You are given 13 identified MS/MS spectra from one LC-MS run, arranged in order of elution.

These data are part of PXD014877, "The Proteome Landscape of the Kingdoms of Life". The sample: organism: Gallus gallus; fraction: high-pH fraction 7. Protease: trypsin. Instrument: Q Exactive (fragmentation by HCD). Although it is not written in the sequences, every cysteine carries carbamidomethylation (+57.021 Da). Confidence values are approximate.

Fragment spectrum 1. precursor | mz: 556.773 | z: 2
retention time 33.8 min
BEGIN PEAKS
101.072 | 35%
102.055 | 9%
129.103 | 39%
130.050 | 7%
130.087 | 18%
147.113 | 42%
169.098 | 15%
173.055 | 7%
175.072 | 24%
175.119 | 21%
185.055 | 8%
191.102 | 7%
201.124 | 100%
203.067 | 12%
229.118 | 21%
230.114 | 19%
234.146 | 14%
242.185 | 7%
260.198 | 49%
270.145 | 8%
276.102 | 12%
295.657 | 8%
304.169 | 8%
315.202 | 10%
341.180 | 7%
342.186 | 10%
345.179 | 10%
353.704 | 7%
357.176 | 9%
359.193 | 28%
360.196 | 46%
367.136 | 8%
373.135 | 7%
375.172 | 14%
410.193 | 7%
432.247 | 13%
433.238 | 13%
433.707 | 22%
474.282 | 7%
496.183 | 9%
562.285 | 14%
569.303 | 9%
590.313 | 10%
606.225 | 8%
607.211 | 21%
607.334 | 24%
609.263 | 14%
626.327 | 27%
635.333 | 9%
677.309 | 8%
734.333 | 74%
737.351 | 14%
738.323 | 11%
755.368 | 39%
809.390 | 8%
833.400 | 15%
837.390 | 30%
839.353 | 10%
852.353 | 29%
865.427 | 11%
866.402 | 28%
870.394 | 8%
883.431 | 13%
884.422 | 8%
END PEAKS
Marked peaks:
147.113 → y1+
260.198 → y2+
432.247 → y4+
569.303 → y5+
626.327 → y6+
755.368 → y7+
883.431 → y8+
229.118 → b2+
357.176 → b3+
852.353 → b8+
129.103 → y1-H2O+
130.087 → y1-NH3+
242.185 → y2-H2O+
737.351 → y7-H2O+
865.427 → y8-H2O+
866.402 → y8-NH3+
433.707 → y8-NH3++
201.124 → a2+
367.136 → int GHGD
101.072 → immonium Q
102.055 → immonium E
Top candidate: DLQEGHGDLK at M+1
Match confidence: 99%
Cleavages seen: 7 of 9

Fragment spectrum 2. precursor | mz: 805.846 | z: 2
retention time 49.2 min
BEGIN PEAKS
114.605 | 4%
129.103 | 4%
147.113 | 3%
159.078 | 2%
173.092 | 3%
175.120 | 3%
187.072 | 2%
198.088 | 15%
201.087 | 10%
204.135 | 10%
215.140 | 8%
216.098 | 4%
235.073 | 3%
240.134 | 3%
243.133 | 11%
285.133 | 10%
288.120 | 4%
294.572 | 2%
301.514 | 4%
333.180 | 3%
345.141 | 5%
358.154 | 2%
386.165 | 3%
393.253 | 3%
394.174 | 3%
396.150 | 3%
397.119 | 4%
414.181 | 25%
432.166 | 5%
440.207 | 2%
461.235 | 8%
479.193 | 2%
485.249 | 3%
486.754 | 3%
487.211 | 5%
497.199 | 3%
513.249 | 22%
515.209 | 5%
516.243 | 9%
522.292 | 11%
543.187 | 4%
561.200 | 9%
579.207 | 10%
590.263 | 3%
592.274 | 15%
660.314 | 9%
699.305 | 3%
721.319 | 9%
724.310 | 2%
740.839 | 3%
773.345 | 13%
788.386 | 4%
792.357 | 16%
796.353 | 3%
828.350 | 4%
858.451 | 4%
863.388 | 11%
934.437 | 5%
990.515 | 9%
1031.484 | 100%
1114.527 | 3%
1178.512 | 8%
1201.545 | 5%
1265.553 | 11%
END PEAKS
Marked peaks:
147.113 → y1+
204.135 → y2+
333.180 → y3+
461.235 → y5+
592.274 → y6+
721.319 → y7+
792.357 → y8+
863.388 → y9+
934.437 → y10+
1031.484 → y11+
516.243 → y11++
1178.512 → y12+
1265.553 → y13+
216.098 → b3+
345.141 → b4+
432.166 → b5+
579.207 → b6+
129.103 → y1-H2O+
1114.527 → y12-CH4SO+
1201.545 → y13-CH4SO+
724.310 → y15-H2O++
198.088 → b3-H2O+
515.209 → b6-CH4SO+
561.200 → b6-H2O+
773.345 → prec-CH4SO++
796.353 → prec-H2O++
159.078 → int SA
173.092 → int AE-CO
187.072 → int EG
201.087 → int AE
235.073 → int SM[Oxidation]
240.134 → int PAA
288.120 → int SAE
Top candidate: GSAESM[Oxidation]PAAAEMGAEGK at M+1
Match confidence: 99%
Cleavages seen: 13 of 16 | Organism: Gallus gallus

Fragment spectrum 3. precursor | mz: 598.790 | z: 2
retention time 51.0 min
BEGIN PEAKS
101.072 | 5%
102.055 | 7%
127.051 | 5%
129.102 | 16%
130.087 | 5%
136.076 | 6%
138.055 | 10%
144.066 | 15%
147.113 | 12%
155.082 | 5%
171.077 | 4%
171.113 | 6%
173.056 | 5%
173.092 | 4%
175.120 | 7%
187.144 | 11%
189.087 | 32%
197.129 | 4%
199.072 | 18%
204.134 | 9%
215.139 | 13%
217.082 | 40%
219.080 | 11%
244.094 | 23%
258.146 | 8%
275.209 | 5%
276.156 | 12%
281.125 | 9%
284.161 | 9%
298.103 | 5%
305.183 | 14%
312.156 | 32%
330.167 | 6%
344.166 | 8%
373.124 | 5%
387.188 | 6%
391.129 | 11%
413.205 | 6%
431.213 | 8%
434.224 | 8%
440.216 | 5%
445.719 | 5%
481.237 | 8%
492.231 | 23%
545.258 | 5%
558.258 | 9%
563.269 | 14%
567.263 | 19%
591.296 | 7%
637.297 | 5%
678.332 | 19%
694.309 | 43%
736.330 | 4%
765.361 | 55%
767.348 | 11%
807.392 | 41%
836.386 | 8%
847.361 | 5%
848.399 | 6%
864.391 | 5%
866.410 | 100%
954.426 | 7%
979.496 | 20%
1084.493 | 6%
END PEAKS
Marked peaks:
147.113 → y1+
276.156 → y2+
492.231 → y4+
591.296 → y5+
678.332 → y6+
765.361 → y7+
866.410 → y8+
979.496 → y9+
217.082 → b2+
330.167 → b3+
431.213 → b4+
129.102 → y1-H2O+
130.087 → y1-NH3+
258.146 → y2-H2O+
387.188 → y3-H2O+
848.399 → y8-H2O+
199.072 → b2-H2O+
312.156 → b3-H2O+
413.205 → b4-H2O+
189.087 → a2+
187.144 → int TI-CO
197.129 → int TI-H2O
215.139 → int TI
102.055 → immonium E
Top candidate: DTITSSVSEEK at M+1
Match confidence: 99%
Cleavages seen: 8 of 10 | Organism: Gallus gallus

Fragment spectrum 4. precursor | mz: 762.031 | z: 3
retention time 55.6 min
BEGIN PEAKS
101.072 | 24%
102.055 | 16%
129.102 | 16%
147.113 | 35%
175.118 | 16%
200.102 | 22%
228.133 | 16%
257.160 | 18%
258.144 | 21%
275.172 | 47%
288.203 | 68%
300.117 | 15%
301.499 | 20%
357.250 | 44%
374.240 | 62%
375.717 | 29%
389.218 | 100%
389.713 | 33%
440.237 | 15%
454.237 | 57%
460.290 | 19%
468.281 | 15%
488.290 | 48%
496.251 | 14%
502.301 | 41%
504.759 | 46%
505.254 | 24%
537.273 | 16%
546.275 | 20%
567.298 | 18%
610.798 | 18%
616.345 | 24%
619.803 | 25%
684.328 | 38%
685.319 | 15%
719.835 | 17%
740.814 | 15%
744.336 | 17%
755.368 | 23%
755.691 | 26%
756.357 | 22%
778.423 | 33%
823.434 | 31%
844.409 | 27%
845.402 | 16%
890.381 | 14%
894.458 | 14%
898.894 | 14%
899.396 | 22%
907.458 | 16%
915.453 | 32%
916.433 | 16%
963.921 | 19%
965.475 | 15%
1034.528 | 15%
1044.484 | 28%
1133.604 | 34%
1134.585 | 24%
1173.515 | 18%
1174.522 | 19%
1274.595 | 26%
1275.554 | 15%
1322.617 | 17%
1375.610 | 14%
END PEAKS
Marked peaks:
147.113 → y1+
357.250 → y3+
844.409 → y7+
915.453 → y8+
1044.484 → y9+
1173.515 → y10+
1274.595 → y11+
1375.610 → y12+
778.423 → b6+
389.713 → b6++
907.458 → b7+
454.237 → b7++
504.759 → b8++
619.803 → b10++
684.328 → b11++
719.835 → b12++
898.894 → b15++
129.102 → y1-H2O+
468.281 → y4-H2O+
744.336 → y13-NH3++
496.251 → b8-NH3++
546.275 → b9-H2O++
610.798 → b10-H2O++
890.381 → b15-NH3++
755.368 → prec-H2O+++
755.691 → prec-NH3+++
102.055 → immonium E
899.396 → b15++ M+1
1174.522 → y10+ M+1
Top candidate: LIREEHETTEEANEDEPIK at M+2
Match confidence: 99%
Cleavages seen: 10 of 18 | Organism: Gallus gallus

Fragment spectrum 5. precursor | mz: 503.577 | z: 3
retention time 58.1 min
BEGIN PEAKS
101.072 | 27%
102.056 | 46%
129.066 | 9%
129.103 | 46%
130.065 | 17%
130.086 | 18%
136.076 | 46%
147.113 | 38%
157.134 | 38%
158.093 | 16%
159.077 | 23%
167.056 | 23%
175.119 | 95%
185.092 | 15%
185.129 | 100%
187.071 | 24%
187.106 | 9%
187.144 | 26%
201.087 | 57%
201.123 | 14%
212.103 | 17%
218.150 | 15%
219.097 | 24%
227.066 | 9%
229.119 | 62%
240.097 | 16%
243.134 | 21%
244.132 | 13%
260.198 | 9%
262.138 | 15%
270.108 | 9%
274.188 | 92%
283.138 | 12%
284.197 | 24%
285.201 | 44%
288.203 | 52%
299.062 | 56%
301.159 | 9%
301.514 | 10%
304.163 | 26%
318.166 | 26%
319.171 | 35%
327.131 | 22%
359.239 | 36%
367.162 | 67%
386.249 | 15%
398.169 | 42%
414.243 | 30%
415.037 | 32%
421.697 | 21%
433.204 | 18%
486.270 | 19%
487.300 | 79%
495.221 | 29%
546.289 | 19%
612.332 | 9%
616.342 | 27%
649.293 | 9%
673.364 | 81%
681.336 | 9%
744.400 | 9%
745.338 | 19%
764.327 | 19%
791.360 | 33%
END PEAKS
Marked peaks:
175.119 → y1+
288.203 → y2+
359.239 → y3+
487.300 → y4+
616.342 → y5+
673.364 → y6+
744.400 → y7+
327.131 → b3+
398.169 → b4+
495.221 → b5+
649.293 → b7+
764.327 → b8+
158.093 → y1-NH3+
185.092 → a2+
270.108 → int PGD
283.138 → int PNA
367.162 → int PPGD
101.072 → immonium Q
102.056 → immonium E
Top candidate: DPNAPPGDAGEQAIR at M+1
Match confidence: 99%
Cleavages seen: 11 of 14 | Organism: Gallus gallus

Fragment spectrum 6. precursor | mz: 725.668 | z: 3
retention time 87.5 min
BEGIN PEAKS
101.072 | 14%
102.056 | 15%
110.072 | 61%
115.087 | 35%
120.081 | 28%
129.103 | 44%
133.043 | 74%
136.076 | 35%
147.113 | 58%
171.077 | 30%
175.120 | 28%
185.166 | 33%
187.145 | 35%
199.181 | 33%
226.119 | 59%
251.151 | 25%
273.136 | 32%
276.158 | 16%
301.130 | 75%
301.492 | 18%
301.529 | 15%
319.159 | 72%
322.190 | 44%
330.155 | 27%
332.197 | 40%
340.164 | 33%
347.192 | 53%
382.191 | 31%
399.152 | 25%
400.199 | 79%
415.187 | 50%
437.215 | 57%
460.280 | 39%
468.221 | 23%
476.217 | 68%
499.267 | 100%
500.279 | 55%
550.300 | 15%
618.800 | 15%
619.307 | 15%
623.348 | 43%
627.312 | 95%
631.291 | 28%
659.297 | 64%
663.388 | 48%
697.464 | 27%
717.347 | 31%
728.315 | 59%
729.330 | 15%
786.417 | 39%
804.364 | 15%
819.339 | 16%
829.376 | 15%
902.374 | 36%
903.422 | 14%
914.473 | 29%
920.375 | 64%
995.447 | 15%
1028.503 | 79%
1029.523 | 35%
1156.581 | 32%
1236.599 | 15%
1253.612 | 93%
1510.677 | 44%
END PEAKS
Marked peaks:
147.113 → y1+
276.158 → y2+
347.192 → y3+
460.280 → y4+
623.348 → y5+
786.417 → y6+
914.473 → y7+
1028.503 → y8+
1156.581 → y9+
1253.612 → y10+
627.312 → y10++
301.130 → b2+
400.199 → b3+
499.267 → b4+
659.297 → b5+
330.155 → b5++
819.339 → b6+
920.375 → b7+
129.103 → y1-H2O+
1236.599 → y10-NH3+
618.800 → y10-NH3++
382.191 → b3-H2O+
902.374 → b7-H2O+
273.136 → a2+
226.119 → int PQ
340.164 → int PQN
468.221 → int PQNQ
101.072 → immonium Q
102.056 → immonium E
110.072 → immonium H
133.043 → immonium C(cam)
136.076 → immonium Y
619.307 → y10-NH3++ M+1
Top candidate: HYVVCCTPQNQYYLAEK at M+2
Match confidence: 99%
Cleavages seen: 15 of 16

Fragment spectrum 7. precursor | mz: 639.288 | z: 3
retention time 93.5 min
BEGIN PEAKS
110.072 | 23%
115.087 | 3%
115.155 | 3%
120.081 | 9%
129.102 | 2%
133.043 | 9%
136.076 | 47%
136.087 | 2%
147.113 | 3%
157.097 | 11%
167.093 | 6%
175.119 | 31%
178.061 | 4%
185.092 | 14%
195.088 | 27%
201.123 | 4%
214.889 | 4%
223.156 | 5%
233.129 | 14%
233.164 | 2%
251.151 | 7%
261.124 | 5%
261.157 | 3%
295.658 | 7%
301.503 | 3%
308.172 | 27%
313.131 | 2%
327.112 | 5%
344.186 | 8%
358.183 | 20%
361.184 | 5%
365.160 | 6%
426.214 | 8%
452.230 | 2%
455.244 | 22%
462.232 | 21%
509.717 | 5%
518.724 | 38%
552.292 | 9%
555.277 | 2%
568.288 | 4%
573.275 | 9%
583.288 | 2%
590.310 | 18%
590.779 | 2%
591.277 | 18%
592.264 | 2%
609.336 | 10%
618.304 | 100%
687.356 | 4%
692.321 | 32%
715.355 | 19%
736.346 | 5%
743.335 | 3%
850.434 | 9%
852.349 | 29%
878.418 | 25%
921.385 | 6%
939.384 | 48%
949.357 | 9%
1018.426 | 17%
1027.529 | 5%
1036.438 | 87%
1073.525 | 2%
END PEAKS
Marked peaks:
175.119 → y1+
361.184 → y3+
462.232 → y4+
591.277 → y5+
692.321 → y6+
852.349 → y7+
939.384 → y8+
1036.438 → y9+
518.724 → y9++
195.088 → b2+
308.172 → b3+
455.244 → b4+
618.304 → b5+
715.355 → b6+
358.183 → b6++
878.418 → b7+
1018.426 → y9-H2O+
509.717 → y9-H2O++
167.093 → a2+
590.310 → a5+
157.097 → int PS-CO
185.092 → int PS
223.156 → int HL-CO
233.129 → int YP-CO
251.151 → int HL
261.124 → int YP
110.072 → immonium H
120.081 → immonium F
133.043 → immonium C(cam)
136.076 → immonium Y
Top candidate: GHLFYPYPSCTETADR at M+2
Match confidence: 99%
Cleavages seen: 13 of 15

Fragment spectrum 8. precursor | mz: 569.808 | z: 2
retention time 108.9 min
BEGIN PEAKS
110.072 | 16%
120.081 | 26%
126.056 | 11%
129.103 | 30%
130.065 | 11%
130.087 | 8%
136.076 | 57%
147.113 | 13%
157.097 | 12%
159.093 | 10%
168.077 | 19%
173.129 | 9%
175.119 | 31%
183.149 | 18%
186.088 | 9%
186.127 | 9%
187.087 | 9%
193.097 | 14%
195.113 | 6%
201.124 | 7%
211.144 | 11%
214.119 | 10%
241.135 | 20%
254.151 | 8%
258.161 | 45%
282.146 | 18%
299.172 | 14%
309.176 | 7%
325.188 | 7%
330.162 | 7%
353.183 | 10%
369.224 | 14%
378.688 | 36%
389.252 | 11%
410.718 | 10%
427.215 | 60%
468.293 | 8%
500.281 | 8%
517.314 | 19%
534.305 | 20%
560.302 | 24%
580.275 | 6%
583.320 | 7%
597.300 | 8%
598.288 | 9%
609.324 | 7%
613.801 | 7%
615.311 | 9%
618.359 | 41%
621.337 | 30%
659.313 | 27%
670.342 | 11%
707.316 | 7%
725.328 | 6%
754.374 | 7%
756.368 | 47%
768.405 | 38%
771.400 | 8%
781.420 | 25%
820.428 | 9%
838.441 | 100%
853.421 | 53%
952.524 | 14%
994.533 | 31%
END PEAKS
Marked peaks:
175.119 → y1+
534.305 → y4+
621.337 → y5+
768.405 → y6+
952.524 → y8+
186.088 → b2+
299.172 → b3+
168.077 → b2-H2O+
282.146 → b3-NH3+
353.183 → b4-NH3+
560.302 → prec-H2O++
120.081 → immonium F
136.076 → immonium Y
Top candidate: QGLAFSPVYR at M+1
Match confidence: 99%
Cleavages seen: 6 of 9

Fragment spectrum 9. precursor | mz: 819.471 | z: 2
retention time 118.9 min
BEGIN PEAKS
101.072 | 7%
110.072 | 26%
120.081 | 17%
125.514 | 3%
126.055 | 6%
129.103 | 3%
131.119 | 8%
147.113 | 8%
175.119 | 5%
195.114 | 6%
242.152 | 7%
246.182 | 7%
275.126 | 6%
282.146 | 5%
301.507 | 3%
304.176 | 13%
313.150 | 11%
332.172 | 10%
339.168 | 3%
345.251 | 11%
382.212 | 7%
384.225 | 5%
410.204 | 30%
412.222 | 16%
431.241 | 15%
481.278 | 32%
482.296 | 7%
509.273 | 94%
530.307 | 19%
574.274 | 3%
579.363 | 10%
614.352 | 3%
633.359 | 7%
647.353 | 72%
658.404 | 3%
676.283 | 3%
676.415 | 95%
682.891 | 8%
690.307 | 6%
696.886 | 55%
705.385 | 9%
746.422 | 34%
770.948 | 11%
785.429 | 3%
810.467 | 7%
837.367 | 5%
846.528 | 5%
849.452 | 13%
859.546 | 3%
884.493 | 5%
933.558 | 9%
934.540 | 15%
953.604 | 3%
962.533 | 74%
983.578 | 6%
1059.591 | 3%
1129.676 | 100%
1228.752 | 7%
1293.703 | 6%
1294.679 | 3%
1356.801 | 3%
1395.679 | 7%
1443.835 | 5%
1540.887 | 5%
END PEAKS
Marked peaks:
147.113 → y1+
246.182 → y2+
345.251 → y3+
579.363 → y5+
676.415 → y6+
846.528 → y8+
933.558 → y9+
1129.676 → y11+
1228.752 → y12+
1356.801 → y14+
1443.835 → y15+
1540.887 → y16+
770.948 → y16++
195.114 → b2+
282.146 → b3+
339.168 → b4+
410.204 → b5+
509.273 → b6+
849.452 → b10+
962.533 → b11+
1059.591 → b12+
1293.703 → b14+
647.353 → b14++
696.886 → b15++
746.422 → b16++
129.103 → y1-H2O+
382.212 → a5+
481.278 → a6+
934.540 → a11+
810.467 → prec-H2O++
313.150 → int PSGA
332.172 → int PPH
412.222 → int PSGAV
431.241 → int PPHV
530.307 → int PPHVV
110.072 → immonium H
Top candidate: PPSGAVPVSGIPPHVVK
Match confidence: 99%
Cleavages seen: 14 of 16

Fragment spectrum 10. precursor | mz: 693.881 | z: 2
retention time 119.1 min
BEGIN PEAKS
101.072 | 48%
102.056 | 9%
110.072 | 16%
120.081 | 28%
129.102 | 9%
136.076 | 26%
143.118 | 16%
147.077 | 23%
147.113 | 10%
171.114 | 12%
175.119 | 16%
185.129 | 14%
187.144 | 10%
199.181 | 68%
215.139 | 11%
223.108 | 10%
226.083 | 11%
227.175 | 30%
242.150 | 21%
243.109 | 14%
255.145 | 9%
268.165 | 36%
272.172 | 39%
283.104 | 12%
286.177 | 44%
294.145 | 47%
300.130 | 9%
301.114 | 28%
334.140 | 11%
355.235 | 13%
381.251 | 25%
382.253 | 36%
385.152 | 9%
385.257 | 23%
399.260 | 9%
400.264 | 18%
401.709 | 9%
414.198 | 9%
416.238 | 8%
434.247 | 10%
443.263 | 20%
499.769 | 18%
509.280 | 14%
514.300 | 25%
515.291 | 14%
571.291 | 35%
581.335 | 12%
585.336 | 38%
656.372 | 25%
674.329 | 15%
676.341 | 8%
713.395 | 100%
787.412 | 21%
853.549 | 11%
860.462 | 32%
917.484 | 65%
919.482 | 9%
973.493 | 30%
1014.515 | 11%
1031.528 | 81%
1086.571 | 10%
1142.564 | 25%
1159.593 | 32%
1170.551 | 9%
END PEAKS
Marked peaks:
175.119 → y1+
272.172 → y2+
385.257 → y3+
514.300 → y4+
585.336 → y5+
656.372 → y6+
713.395 → y7+
860.462 → y8+
917.484 → y9+
1031.528 → y10+
1159.593 → y11+
227.175 → b2+
355.235 → b3+
255.145 → y2-NH3+
1142.564 → y11-NH3+
571.291 → y11-H2O++
199.181 → a2+
242.150 → int LQ
243.109 → int QN
300.130 → int QNG
101.072 → immonium Q
102.056 → immonium E
120.081 → immonium F
Top candidate: LLQNGFGAAELPR at M+1
Match confidence: 99%
Cleavages seen: 11 of 12 | Organism: Gallus gallus

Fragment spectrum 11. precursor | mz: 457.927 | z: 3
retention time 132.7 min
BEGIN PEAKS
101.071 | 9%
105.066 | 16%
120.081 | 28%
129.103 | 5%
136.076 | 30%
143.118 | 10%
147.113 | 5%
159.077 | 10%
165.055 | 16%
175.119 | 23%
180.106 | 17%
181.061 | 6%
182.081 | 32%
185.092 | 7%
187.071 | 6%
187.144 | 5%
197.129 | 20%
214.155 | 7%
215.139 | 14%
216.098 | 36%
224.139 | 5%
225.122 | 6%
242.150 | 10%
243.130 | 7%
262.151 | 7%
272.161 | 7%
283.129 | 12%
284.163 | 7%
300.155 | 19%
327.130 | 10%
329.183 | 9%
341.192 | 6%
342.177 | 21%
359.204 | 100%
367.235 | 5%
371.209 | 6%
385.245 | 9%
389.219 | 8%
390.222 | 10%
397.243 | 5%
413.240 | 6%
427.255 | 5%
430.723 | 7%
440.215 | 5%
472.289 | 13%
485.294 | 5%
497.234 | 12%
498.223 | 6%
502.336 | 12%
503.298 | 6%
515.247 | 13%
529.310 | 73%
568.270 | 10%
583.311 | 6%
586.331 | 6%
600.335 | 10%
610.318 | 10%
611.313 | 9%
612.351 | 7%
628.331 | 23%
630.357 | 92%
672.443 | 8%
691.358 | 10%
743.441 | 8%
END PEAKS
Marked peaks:
175.119 → y1+
262.151 → y2+
359.204 → y3+
180.106 → y3++
472.289 → y4+
529.310 → y5+
630.357 → y6+
743.441 → y7+
216.098 → b2+
329.183 → b3+
515.247 → b5+
628.331 → b6+
341.192 → y3-H2O+
342.177 → y3-NH3+
612.351 → y6-H2O+
440.215 → b4-H2O+
497.234 → b5-H2O+
498.223 → b5-NH3+
610.318 → b6-H2O+
600.335 → a6+
159.077 → int TG
185.092 → int PS
187.071 → int EG
187.144 → int IT-CO
197.129 → int IT-H2O
214.155 → int QI-CO
215.139 → int IT
242.150 → int QI
272.161 → int ITG
300.155 → int IEG
385.245 → int GLIT
413.240 → int IEGL
101.071 → immonium Q
Top candidate: SQIEGLITGLPSR at M+1
Match confidence: 99%
Cleavages seen: 10 of 12 | Organism: Gallus gallus

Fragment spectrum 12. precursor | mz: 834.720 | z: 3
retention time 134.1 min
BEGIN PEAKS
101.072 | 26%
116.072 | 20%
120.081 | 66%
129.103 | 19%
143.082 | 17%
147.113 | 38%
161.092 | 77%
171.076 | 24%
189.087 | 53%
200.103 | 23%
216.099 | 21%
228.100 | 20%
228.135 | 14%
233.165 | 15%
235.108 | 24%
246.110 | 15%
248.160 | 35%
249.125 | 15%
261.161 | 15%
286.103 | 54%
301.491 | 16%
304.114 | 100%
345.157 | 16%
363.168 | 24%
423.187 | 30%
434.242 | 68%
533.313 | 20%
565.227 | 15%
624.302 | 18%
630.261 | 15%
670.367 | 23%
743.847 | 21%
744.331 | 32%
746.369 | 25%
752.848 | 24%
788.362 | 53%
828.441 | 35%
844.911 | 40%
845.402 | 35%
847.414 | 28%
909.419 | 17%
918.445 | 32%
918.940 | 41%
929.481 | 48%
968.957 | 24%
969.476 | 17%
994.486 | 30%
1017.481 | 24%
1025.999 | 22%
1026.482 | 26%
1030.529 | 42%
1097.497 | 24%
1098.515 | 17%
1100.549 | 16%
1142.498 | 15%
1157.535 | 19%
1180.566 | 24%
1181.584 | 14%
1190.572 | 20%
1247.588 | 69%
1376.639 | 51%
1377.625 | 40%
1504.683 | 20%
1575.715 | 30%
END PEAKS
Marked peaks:
147.113 → y1+
248.160 → y2+
434.242 → y3+
533.313 → y4+
670.367 → y5+
828.441 → y7+
929.481 → y8+
1030.529 → y9+
1190.572 → y10+
1247.588 → y11+
624.302 → y11++
1376.639 → y12+
1504.683 → y13+
752.848 → y13++
1575.715 → y14+
788.362 → y14++
844.911 → y15++
918.445 → y16++
968.957 → y17++
1025.999 → y18++
189.087 → b2+
304.114 → b3+
565.227 → b5+
129.103 → y1-H2O+
116.072 → y2-NH3++
743.847 → y13-H2O++
744.331 → y13-NH3++
909.419 → y16-H2O++
1017.481 → y18-NH3++
171.076 → b2-H2O+
286.103 → b3-H2O+
161.092 → a2+
200.103 → int AQ
216.099 → int NT
233.165 → int FL-CO
249.125 → int TF
261.161 → int FL
345.157 → int FNT-H2O
363.168 → int FNT
101.072 → immonium Q
120.081 → immonium F
918.940 → y16++ M+1
Top candidate: TSDFNTFLAQEGCTTGTHVWTK at M+1
Match confidence: 98%
Cleavages seen: 19 of 21 | Organism: Gallus gallus

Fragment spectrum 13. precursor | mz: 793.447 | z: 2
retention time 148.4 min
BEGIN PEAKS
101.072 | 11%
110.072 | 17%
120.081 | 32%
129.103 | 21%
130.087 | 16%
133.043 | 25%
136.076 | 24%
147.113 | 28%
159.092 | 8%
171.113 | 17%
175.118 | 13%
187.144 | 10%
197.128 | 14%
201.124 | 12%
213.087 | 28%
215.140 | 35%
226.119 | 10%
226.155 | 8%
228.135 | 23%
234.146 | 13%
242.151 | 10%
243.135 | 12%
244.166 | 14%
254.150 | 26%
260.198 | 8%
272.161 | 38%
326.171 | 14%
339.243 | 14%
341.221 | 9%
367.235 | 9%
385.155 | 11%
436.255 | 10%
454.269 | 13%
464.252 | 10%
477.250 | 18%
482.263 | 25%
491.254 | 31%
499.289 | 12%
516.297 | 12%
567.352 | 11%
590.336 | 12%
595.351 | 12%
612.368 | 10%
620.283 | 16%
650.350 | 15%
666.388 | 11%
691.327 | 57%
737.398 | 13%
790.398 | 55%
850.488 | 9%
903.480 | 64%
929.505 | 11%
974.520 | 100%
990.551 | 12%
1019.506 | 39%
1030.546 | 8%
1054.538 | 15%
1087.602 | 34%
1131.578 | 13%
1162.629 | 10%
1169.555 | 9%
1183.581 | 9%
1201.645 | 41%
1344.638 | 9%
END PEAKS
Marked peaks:
147.113 → y1+
234.146 → y2+
691.327 → y6+
790.398 → y7+
903.480 → y8+
974.520 → y9+
1087.602 → y10+
1201.645 → y11+
171.113 → b2+
272.161 → b3+
499.289 → b5+
612.368 → b6+
129.103 → y1-H2O+
130.087 → y1-NH3+
254.150 → b3-H2O+
367.235 → b4-H2O+
482.263 → b5-NH3+
595.351 → b6-NH3+
666.388 → b7-NH3+
244.166 → a3+
187.144 → int TL-CO
197.128 → int TL-H2O
215.140 → int TL
228.135 → int LN
341.221 → int LNL
101.072 → immonium Q
Top candidate: LGTLNLALVAEQESK
Match confidence: 99%
Cleavages seen: 10 of 14